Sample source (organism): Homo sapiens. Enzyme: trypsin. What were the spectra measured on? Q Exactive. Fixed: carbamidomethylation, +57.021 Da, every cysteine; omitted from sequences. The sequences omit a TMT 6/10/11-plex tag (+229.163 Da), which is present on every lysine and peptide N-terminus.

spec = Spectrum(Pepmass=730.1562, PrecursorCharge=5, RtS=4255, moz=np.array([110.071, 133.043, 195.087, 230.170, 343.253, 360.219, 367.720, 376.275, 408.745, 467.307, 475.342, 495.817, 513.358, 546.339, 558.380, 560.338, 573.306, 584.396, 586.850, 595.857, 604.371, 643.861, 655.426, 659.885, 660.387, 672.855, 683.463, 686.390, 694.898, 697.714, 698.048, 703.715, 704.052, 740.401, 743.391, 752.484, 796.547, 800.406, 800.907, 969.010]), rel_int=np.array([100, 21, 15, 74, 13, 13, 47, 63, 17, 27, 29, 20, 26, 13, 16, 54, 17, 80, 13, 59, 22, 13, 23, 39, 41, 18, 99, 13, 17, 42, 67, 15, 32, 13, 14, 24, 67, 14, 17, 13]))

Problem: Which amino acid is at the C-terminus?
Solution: K (lysine).

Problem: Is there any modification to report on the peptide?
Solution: Yes, as follows: oxidation on M17, phosphorylation on S23 and oxidation on M26.

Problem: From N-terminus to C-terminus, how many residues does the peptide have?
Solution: Peptide length = 28 residues.

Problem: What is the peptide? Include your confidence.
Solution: LGLAVIHGEAQCTELDM(+15.99)DDGRHS(+79.97)PPM(+15.99)VK
Probability correct: 0.90
Alternatives: LGLAVIHGEAQCT(+79.97)ELDM(+15.99)DDGRHSPPM(+15.99)VK [0.10]
Too few site-determining ions to place the modification firmly.

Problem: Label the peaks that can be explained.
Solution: 110.071 is immonium H, 133.043 is immonium C(cam), 195.087 is int. HG, 230.170 is intact tag, 343.253 is b1+, 360.219 is y4++, 376.275 is y1+, 408.745 is y5++, 467.307 is b7++, 475.342 is y2+, 495.817 is b8++, 513.358 is b3+, 558.380 is y3-CH4SO+, 560.338 is b9++, 584.396 is b4+, 586.850 is b10-H2O++, 595.857 is b10++, 604.371 is y3-H2O+, 659.885 is b11++, 660.387 is b11++ isotope, 683.463 is b5+, 752.484 is y5-CH4SO+, 796.547 is b6+, 969.010 is b16++

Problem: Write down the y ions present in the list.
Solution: y1, y2, y4 and y5.

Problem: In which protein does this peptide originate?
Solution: Phosphoribosyl pyrophosphate synthase-associated protein 1 (PRPSAP1, Q14558), residues 193 to 220.